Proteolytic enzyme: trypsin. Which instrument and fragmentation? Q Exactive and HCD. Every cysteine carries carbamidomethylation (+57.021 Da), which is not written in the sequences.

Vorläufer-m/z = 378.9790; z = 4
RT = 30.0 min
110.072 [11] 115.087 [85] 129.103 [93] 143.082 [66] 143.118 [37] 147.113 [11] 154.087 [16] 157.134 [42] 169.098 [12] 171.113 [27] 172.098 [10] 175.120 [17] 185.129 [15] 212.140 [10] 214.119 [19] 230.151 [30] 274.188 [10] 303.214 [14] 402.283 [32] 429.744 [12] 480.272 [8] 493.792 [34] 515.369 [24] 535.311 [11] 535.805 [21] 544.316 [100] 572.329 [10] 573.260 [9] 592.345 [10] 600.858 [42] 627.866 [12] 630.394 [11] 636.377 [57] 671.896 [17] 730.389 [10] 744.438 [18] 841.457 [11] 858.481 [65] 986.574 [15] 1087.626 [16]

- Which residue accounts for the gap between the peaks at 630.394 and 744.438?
  For a gap of 114.044, the match is asparagine (N), with residue mass 114.043.

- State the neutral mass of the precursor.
  It is 1511.887 Da, since (m/z − 1.00728) × 4 gives that value.

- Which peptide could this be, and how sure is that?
  VAAAITKNNDLVRK - confident

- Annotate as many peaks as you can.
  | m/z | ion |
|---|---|
| 147.113 | y1 |
| 303.214 | y2 |
| 402.283 | y3 |
| 515.369 | y4 |
| 630.394 | y5 |
| 744.438 | y6 |
| 858.481 | y7 |
| 429.744 | y7^2 |
| 986.574 | y8 |
| 493.792 | y8^2 |
| 1087.626 | y9 |
| 544.316 | y9^2 |
| 600.858 | y10^2 |
| 636.377 | y11^2 |
| 671.896 | y12^2 |
| 171.113 | b2 |
| 129.103 | y1-18 |
| 841.457 | y7-17 |
| 535.311 | y9-18^2 |
| 535.805 | y9-17^2 |
| 592.345 | y10-17^2 |
| 627.866 | y11-17^2 |
| 143.118 | a2 |
| 115.087 | internal-AA-28 |
| 143.082 | internal-AA |
| 157.134 | internal-AI-28 |
| 185.129 | internal-AI |
| 212.140 | internal-TK-18 |
| 214.119 | internal-AAA |
| 230.151 | internal-TK |

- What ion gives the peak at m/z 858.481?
  The signal at m/z 858.481 corresponds to y7, namely the last 7 residues (NNDLVRK), charge 1+.

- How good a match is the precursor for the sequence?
  A theoretical m/z of 378.9769 puts the error at +5.6 ppm.